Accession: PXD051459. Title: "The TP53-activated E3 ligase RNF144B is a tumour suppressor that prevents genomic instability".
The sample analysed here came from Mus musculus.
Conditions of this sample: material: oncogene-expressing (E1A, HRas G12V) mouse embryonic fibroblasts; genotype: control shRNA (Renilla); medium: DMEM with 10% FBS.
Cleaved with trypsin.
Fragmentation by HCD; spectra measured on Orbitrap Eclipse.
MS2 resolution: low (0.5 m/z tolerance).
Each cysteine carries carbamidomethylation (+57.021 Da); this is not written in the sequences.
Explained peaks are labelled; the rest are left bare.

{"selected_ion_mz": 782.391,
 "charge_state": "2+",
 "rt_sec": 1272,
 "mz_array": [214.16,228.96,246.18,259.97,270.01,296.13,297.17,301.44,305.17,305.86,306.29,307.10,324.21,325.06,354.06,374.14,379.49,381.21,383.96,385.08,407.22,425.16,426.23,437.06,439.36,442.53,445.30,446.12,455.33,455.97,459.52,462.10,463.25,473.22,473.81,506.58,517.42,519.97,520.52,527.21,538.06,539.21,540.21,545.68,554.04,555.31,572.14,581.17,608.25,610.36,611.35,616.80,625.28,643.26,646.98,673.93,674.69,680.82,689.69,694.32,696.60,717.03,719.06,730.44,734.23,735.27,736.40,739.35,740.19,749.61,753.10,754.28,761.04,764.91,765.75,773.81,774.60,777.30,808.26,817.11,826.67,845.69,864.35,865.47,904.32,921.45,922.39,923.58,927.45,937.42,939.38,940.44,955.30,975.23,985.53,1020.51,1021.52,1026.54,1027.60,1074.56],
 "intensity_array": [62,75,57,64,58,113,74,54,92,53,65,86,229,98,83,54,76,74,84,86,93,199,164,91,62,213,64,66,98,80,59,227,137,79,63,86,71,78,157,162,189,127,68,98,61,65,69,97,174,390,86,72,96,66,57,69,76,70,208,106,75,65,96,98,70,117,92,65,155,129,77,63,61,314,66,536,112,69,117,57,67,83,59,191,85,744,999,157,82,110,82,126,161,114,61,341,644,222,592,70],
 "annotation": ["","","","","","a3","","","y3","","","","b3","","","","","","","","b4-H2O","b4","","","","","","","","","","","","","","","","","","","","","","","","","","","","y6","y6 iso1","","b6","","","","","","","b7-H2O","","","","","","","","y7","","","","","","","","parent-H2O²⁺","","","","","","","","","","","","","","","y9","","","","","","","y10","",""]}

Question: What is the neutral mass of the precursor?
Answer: 1562.767 Da, where the mass equals 2 times (m/z − 1.00728).

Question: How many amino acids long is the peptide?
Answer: Length: 15 residues.

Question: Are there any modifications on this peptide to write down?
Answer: No modifications to list.

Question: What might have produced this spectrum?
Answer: ADHTLSSLEPAHSAK
Match probability: 99%

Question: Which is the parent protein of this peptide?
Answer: BRO1 domain-containing protein BROX (Brox, Q8K2Q7), residues 223 to 237.

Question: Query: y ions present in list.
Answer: y3, y6, y7, y9 and y10.

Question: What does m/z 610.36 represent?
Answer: m/z 610.36: y6, the last 6 residues (PAHSAK), charge 1+.